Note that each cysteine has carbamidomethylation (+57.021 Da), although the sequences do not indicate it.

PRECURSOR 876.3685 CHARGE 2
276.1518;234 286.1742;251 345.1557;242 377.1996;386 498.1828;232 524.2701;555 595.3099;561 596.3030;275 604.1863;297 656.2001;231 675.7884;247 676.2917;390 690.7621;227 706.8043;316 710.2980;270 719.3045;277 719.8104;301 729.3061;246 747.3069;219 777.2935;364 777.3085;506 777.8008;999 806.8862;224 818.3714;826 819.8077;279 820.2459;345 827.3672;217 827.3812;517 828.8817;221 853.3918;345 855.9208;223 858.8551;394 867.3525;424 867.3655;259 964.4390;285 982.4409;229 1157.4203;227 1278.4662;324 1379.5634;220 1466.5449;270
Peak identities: 276.1518 (y2); 377.1996 (y3); 524.2701 (y4); 595.3099 (y5); 853.3918 (y7); 982.4409 (y8); 1278.4662 (y10); 1466.5449 (y12); 777.2935 (y13++); 286.1742 (b3); 1157.4203 (b10); 964.4390 (y8-H2O); 827.3812 (parent-H3PO4++); 867.3655 (parent-H2O++)
Proposed peptide: VVSSTS[Phospho]EEEEAFTEK
Estimated confidence: very likely, 95%
PTMs: phosphorylation on S6; Formula: C70H111N16O34P; Calculated monoisotopic mass: 1750.7186 Da; Mass error: +2.2 ppm; Bond coverage: 9 of 14; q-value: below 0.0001; Organism: Homo sapiens

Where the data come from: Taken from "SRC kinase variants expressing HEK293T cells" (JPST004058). Sample species: Homo sapiens. Sample details: strain: HEK293T; material: cell lysate; extract: TiO2 phosphopeptide enrichment. Enzymatic digestion was performed using trypsin.